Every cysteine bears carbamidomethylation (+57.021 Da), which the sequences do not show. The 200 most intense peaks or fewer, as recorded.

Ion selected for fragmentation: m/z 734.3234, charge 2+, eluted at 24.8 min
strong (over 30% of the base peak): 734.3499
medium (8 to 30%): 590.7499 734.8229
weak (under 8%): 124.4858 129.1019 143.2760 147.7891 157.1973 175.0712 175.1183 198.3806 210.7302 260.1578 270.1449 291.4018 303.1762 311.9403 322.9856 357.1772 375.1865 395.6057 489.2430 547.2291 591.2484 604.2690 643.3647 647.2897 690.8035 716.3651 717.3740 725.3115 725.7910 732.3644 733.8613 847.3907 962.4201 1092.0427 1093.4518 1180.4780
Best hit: SSLSMDDKDGEGAR
Est. probability: 99%
Mods: none; Error: +1.0 ppm; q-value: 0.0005; Precursor neutral mass: 1466.632 Da
Assigned peaks:
175.0712	b2
175.1183	y1
260.1578	a3
270.1449	b3-H2O
303.1762	y3
357.1772	b4-H2O
375.1865	b4
489.2430	y5
547.2291	y10++
590.7499	y11++
591.2484	y11++ isotope
604.2690	y6
647.2897	y12++
690.8035	y13++
725.3115	precursor-H2O++
732.3644	y7
847.3907	y8
962.4201	y9
1093.4518	y10
1180.4780	y11

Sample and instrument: The origin of the sample is Marchantia polymorpha. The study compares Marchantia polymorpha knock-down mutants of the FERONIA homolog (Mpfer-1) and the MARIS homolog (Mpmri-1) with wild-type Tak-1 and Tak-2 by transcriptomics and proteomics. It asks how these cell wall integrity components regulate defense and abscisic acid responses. Experimental condition: run type: fraction series; material: thallus with rhizoids; pooled conditions: Tak-1, Tak-2, Mpfer-1, Mpmri-1; extract: strong cation exchange fractionation; fraction: SCX fraction 5. The proteins were cleaved with trypsin. MS2 spectra: HCD, acquired on Q Exactive Plus.